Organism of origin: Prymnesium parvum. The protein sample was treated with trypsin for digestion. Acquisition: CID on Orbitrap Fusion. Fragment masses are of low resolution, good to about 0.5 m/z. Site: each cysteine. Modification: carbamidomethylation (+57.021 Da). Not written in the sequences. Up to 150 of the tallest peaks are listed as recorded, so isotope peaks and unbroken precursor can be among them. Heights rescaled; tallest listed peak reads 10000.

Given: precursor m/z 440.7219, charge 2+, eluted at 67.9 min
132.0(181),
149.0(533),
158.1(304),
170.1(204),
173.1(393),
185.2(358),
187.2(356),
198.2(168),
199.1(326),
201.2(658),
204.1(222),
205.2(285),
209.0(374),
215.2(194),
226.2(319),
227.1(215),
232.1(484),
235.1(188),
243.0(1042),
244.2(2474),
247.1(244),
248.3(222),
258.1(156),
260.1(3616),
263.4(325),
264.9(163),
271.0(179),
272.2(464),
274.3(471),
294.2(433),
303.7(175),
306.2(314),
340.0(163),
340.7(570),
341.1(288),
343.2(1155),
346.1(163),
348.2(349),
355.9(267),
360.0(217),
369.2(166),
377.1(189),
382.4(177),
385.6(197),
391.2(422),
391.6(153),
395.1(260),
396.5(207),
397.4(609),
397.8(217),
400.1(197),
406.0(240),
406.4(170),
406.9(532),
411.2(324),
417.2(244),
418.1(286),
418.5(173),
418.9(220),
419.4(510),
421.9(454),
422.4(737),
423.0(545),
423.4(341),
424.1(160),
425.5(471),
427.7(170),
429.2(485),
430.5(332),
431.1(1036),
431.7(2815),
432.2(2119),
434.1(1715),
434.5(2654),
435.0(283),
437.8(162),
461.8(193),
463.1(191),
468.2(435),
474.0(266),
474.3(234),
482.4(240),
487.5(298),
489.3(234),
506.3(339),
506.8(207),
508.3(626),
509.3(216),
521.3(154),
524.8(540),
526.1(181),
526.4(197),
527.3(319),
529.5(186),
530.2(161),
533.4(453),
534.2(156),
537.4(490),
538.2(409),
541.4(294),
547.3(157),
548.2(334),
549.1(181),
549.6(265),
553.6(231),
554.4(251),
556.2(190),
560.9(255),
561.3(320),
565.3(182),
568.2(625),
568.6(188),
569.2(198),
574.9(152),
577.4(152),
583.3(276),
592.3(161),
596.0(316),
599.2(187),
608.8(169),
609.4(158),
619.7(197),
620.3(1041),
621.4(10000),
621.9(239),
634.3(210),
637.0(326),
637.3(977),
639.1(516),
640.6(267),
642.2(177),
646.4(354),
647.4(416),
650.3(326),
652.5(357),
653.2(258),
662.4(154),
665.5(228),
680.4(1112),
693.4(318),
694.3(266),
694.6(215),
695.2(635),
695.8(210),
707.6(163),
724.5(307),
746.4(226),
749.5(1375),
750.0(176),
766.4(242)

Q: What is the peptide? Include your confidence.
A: MQFMVPK [firm]

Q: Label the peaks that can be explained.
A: 232.1 = a2, 243.0 = b2-NH3, 244.2 = y2, 260.1 = b2, 343.2 = y3, 431.7 = precursor-H2O++, 474.3 = y4, 620.3 = b5-NH3, 621.4 = y5, 637.3 = b5, 749.5 = y6

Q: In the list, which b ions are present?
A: b2 and b5.

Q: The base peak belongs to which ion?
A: Identity of m/z 621.4: y5 - the last 5 residues (FMVPK), charge 1+.

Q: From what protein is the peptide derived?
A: MHD domain-containing protein (AB1Y20_010005, A0AB34K5U6), residues 373 to 379.